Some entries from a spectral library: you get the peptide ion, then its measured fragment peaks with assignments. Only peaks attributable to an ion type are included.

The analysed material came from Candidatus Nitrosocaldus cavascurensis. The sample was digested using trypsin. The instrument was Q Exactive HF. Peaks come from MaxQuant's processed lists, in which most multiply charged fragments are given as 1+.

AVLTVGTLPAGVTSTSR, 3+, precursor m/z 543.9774
143.118(25) = a2
171.113(22) = b2
175.119(6) = y1
226.119(7) = internal-PAG
363.199(6) = y3
367.234(10) = b4-H2O
385.245(5) = b4
450.230(17) = y4
466.301(6) = b5-H2O
551.278(49) = y5
624.370(8) = b7-H2O
650.346(7) = y6
707.368(39) = y7
737.455(6) = b8-H2O
778.405(25) = y8
857.440(6) = y9-H2O
875.458(100) = y9
1146.607(7) = y12
Probability correct: 0.99